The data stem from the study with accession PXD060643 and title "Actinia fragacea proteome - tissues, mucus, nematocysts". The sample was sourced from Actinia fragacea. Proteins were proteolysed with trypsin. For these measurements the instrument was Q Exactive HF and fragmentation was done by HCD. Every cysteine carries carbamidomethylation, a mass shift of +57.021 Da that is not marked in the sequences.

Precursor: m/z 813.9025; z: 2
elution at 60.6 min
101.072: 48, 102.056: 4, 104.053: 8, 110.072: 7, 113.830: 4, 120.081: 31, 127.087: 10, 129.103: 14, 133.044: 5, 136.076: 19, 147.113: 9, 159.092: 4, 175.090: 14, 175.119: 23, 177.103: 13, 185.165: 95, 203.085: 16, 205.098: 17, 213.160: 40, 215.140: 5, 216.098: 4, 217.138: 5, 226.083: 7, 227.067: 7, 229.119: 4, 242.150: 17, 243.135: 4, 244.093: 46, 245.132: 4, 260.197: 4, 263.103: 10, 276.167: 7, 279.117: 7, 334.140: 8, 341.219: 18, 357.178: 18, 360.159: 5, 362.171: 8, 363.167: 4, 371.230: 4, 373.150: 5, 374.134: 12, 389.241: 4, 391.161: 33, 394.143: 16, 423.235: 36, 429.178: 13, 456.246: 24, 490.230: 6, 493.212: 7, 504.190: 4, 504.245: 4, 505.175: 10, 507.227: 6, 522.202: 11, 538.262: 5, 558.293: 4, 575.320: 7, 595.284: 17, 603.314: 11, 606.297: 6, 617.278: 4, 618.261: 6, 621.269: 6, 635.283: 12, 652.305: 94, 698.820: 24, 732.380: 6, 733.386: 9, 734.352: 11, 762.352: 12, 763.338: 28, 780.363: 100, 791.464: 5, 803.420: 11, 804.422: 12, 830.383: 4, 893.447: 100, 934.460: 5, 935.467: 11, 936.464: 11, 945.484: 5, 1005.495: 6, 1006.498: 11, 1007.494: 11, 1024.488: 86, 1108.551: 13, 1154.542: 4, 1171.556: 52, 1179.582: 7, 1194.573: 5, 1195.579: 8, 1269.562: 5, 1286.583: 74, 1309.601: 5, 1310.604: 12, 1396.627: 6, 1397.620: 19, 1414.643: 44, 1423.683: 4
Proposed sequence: VIQDFMIQGGDFTR
Assignment confidence: near certain, 99%
Mods: none
Elemental formula: C72H111N19O22S
Monoisotopic mass: 1625.7872 Da
Explained intensity: 73%
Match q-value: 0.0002
Fragment annotation:
mz,ion
175.12,y1
276.17,y2
423.24,y3
538.26,y4
595.28,y5
652.31,y6
780.36,y7
893.45,y8
1024.49,y9
1171.56,y10
1286.58,y11
1414.64,y12
213.16,b2
341.22,b3
456.25,b4
603.31,b5
734.35,b6
635.28,y6-17
762.35,y7-18
763.34,y7-17
1269.56,y11-17
1396.63,y12-18
1397.62,y12-17
698.82,y12-18(2+)
185.17,a2
575.32,a5
216.10,internal QD-28
217.14,internal MI-28
242.15,internal IQ
244.09,internal QD
245.13,internal MI
263.10,internal DF
279.12,internal FM
357.18,internal IQD
391.16,internal QDF
394.14,internal DFM
504.25,internal IQDF
507.23,internal DFMI
522.20,internal QDFM
101.07,Imm-Q
104.05,Imm-M
120.08,Imm-F